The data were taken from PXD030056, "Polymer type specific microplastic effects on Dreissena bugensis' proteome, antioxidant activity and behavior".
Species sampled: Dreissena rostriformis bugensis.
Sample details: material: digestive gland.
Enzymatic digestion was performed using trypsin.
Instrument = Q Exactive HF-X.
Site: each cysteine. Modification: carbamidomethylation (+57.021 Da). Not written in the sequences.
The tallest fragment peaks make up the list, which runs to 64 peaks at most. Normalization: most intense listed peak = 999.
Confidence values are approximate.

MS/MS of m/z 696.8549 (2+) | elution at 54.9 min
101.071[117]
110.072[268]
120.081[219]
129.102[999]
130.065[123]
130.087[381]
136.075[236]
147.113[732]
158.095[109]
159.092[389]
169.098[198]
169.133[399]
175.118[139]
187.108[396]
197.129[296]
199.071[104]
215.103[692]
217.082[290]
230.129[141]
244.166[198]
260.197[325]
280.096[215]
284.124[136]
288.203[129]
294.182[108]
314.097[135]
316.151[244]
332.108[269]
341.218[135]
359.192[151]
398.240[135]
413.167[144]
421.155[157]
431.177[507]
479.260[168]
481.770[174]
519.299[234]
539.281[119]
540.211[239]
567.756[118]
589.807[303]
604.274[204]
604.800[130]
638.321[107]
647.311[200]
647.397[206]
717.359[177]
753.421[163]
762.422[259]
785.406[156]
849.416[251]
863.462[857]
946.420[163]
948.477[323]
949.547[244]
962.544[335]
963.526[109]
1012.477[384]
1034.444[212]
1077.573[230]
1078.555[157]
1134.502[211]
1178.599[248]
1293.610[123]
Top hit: VDTDVDM[+15.9949]INKVK
Confidence: 99%
Calculated mass: 1391.6966 Da; Explained intensity: 45%; Bonds covered: 6 of 11; Protein match: Uncharacterized protein (DPMN_130132, A0A9D4H627); Neutral mass: 1391.695 Da; Residues the ladder does not order: D6-V11
Identified fragments:
y1-18 129.10
y1-17 130.09
y1 147.11
a2 187.11
b2 215.10
int DTD-18 314.10
b3 316.15
int DTD 332.11
b4-18 413.17
b4 431.18
y8^2+ 481.77
y9^2+ 539.28
y10^2+ 589.81
y11-18^2+ 638.32
y11^2+ 647.31
y7 863.46
y8 962.54
y9 1077.57
y10 1178.60
y11 1293.61